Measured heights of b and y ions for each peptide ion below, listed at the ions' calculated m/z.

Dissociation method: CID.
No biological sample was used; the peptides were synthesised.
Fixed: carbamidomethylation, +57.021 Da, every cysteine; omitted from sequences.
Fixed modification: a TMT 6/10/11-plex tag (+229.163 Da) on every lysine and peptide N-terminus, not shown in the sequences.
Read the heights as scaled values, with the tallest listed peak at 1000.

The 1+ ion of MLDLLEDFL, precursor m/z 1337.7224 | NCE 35
• (1059.56, 1000) [b7]
• (1206.63, 780) [b8]
• (589.32, 340) [b3]
• (944.53, 300) [b6]
• (815.49, 290) [b5]
• (702.41, 160) [b4]
• (474.29, 50) [b2]
• (864.43, 20) [y7]

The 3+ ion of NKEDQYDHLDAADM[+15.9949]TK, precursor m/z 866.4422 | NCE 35
• (676.35, 1000) [b7++]
• (744.88, 537) [b8++]
• (987.48, 488) [b13++]
• (801.42, 415) [b9++]
• (473.27, 366) [b4++]
• (894.45, 244) [b11++]
• (624.36, 219) [y3]
• (929.97, 219) [b12++]
• (945.54, 219) [b4]
• (996.49, 195) [y7]
• (810.42, 122) [y5]
• (881.46, 122) [y6]
• (1246.63, 122) [y9]
• (1351.69, 122) [b7]
• (376.28, 98) [y1]
• (858.93, 98) [b10++]
• (623.82, 73) [y9++]
• (739.39, 73) [y4]
• (830.51, 73) [b3]
• (1109.57, 73) [y8]
• (415.76, 49) [b3++]
• (537.30, 49) [b5++]
• (618.83, 49) [b6++]
• (701.47, 49) [b2]
• (826.89, 49) [y12++]
• (1061.00, 49) [b14++]
• (477.32, 24) [y2]
• (1073.60, 24) [b5]
• (1111.53, 24) [b15++]
• (1236.66, 24) [b6]

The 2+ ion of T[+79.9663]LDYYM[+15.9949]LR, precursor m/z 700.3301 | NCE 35
• (761.37, 1000) [y5]
• (639.30, 970) [b3]
• (989.48, 350) [y7]
• (411.18, 250) [b1]
• (598.30, 190) [y4]
• (876.39, 150) [y6]
• (802.36, 120) [b4]
• (965.42, 100) [b5]
• (1225.54, 90) [b7]
• (1112.46, 80) [b6]
• (288.20, 50) [y2]
• (435.24, 50) [y3]
• (524.27, 50) [b2]

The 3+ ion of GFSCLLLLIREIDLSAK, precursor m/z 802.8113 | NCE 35
• (880.50, 1000) [b13++]
• (647.43, 440) [y4]
• (766.45, 80) [b11++]
• (794.41, 80) [b5]
• (376.28, 60) [y1]
• (534.34, 60) [y3]
• (701.93, 60) [b10++]
• (762.46, 50) [y5]
• (907.49, 50) [b6]
• (1020.57, 50) [b7]
• (447.31, 40) [y2]
• (875.54, 40) [y6]
• (937.04, 40) [b14++]
• (987.09, 40) [y15++]
• (1004.58, 40) [y7]
• (1016.08, 30) [b16++]
• (1133.66, 30) [b8]
• (580.85, 20) [y8++]
• (637.39, 20) [y9++]
• (681.32, 20) [b4]
• (693.93, 20) [y10++]
• (750.47, 20) [y11++]
• (822.99, 20) [b12++]
• (943.57, 20) [y14++]
• (1060.62, 20) [y16++]
• (1246.74, 20) [b9]
• (1760.00, 20) [b13]
• (434.26, 10) [b2]

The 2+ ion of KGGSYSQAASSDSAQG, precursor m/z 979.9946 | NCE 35
• (799.41, 1000) [b12++]
• (942.48, 540) [b15++]
• (842.93, 310) [b13++]
• (878.45, 310) [b14++]
• (1308.73, 170) [b9]
• (654.87, 150) [b9++]
• (619.35, 130) [b8++]
• (698.39, 110) [b10++]
• (1237.69, 110) [b8]
• (1166.66, 100) [b7]
• (951.57, 80) [b5]
• (587.43, 70) [b1]
• (651.26, 40) [y7]
• (741.90, 40) [b11++]
• (788.50, 40) [b4]
• (1038.60, 40) [b6]
• (701.47, 30) [b3]
• (793.33, 30) [y9]
• (1395.76, 30) [b10]
• (644.45, 20) [b2]
• (722.30, 20) [y8]
• (921.39, 20) [y10]
• (1482.80, 20) [b11]
• (1597.82, 20) [b12]
• (362.17, 10) [y4]
• (1008.42, 10) [y11]
• (1372.56, 10) [y15]